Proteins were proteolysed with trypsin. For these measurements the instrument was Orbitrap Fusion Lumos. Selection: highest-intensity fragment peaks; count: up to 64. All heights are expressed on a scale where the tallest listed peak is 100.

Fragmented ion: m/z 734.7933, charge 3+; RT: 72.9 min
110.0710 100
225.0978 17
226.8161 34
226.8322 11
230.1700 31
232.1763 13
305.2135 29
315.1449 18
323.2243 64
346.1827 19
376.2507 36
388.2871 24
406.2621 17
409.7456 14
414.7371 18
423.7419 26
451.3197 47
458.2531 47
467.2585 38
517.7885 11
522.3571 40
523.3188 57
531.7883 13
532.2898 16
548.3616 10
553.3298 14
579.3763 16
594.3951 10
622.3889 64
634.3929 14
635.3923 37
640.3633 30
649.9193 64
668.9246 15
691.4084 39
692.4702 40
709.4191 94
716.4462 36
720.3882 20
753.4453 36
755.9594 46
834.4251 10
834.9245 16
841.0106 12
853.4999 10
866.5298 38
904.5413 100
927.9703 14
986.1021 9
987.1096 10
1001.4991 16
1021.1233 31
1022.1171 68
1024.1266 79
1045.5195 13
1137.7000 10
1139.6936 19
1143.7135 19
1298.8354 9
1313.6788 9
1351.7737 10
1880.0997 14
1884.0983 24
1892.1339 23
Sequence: [TMTpro]-TFSIIK[TMTpro]PN[Deamidated]AVAK[TMTpro]
Estimated confidence: 98%
Modifications: a TMTpro tag on the N-terminus, a TMTpro tag on K6, deamidation on N8 and a TMTpro tag on K12
Precursor mass error: -1.1 ppm
Backbone bonds with an ion: 9 of 11
Observed mass: 2201.358 Da
Ions assigned: y1+ = 451.3197, y2+ = 522.3571, y6+ = 904.5413, y7++ = 668.9246, b1+ = 406.2621, b2+ = 553.3298, b3+ = 640.3633, b4+ = 753.4453, b5+ = 866.5298, b6+ = 1298.8354, b6++ = 649.9193, b8++ = 755.9594, b10++ = 841.0106, whole tag = 305.2135